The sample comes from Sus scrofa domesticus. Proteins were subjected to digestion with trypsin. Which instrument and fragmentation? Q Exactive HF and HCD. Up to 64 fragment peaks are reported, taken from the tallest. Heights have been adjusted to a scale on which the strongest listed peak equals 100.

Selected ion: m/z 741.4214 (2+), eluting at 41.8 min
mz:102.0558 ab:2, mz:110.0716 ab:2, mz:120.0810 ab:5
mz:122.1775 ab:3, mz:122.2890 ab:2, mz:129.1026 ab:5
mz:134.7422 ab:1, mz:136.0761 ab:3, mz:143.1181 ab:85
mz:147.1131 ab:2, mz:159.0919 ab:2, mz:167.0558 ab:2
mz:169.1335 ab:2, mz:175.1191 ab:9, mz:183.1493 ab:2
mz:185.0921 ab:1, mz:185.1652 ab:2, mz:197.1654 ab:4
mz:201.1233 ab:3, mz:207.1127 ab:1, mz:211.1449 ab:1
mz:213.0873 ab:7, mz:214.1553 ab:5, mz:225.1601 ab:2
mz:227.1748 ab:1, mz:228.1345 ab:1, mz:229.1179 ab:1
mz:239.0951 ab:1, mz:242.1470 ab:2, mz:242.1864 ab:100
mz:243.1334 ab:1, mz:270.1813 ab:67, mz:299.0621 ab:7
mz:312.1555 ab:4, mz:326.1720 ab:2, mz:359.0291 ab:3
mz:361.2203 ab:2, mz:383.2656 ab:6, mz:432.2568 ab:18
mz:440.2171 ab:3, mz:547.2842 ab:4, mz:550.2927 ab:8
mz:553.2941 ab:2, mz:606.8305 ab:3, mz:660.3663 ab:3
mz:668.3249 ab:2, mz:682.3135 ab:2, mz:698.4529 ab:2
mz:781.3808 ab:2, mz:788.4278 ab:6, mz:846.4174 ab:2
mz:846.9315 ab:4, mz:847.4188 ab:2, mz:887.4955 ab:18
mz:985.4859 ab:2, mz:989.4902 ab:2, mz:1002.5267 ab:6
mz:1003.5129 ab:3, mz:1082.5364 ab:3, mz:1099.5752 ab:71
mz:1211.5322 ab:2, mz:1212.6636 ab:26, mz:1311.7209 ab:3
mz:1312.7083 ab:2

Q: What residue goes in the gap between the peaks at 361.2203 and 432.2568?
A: The difference is 71.0365, which corresponds to alanine (A), residue mass 71.0371.

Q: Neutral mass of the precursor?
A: From (m/z − 1.00728) × 2 we get 1480.828 Da.

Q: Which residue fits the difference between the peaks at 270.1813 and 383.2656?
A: The distance between the peaks is 113.0843, which fits the residue mass of leucine or isoleucine (L/I), 113.0841.

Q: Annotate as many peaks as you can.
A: 175.12 [y1 +R] | 361.22 [y3 +SV] | 432.26 [y4 +A] | 547.28 [y5 +D] | 660.37 [y6 +L] | 788.43 [y7 +Q] | 887.50 [y8 +V] | 1002.53 [y9 +D] | 1099.58 [y10 +P] | 550.29 [y10(2+)] | 1212.66 [y11 +L] | 606.83 [y11(2+)] | 1311.72 [y12 +V] | 270.18 [b2 +(cam)-IV] | 383.27 [b3 +L] | 143.12 [a1] | 242.19 [a2] | 183.15 [internal LP-28] | 185.09 [internal PD-28] | 201.12 [internal LD-28] | 211.14 [internal LP] | 213.09 [internal PD] | 228.13 [internal VQ] | 229.12 [internal LD] | 312.16 [internal PDV] | 326.17 [internal LPD] | 440.22 [internal PDVQ] | 668.32 [internal PDVQLD]

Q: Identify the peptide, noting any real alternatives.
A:
1. (cam)-IVLPDVQLDASVR	0.85

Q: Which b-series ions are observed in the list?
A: b2 and b3.

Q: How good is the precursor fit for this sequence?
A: The error is +2.2 ppm relative to the theoretical m/z of 741.4197.

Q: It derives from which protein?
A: Titin (A0A480SN35), residues 11294 to 11306 (not unique: other genes encoding it, 19).